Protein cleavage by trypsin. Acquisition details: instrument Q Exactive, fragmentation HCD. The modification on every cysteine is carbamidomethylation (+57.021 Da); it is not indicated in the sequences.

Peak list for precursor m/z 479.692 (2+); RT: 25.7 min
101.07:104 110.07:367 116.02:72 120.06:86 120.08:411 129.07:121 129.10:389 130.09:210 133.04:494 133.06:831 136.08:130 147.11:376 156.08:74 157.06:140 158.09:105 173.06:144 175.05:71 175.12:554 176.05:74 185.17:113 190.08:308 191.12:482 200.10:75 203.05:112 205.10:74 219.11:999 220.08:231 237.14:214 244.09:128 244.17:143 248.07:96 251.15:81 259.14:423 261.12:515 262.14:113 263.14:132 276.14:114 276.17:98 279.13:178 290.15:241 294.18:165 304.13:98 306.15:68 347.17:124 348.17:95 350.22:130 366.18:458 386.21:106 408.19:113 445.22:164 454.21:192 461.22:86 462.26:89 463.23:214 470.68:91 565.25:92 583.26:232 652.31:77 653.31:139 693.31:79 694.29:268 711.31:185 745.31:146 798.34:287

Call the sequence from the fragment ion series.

The precursor at m/z 479.692 with charge 2+ has a neutral mass of 957.369 Da.

y ladder, starting at 19.018 for water plus a proton, read from the C-terminus:
y1 147.11: +128.09 = K
y2 294.18: +147.07 = F
y3 454.21: +160.03 = C(+57.02)
y4 583.26: +129.05 = E
y5 711.31: +128.05 = Q
y6 798.34: +87.03 = S
Whole peptide (MH+) minus the last y ion: 160.04 = C(+57.02)

matched_peptide = CSQECFK; calculated_mass = 957.368 Da.

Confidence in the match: 99%
Peak annotations:
- 147.11: y(1)
- 294.18: y(2)
- 454.21: y(3)
- 583.26: y(4)
- 711.31: y(5)
- 798.34: y(6)
- 248.07: b(2)
- 129.10: y(1)-18
- 130.09: y(1)-17
- 276.17: y(2)-18
- 565.25: y(4)-18
- 693.31: y(5)-18
- 694.29: y(5)-17
- 133.04: a(1)
- 220.08: a(2)
- 470.68: p-18^2+
- 101.07: imm Q
- 120.08: imm F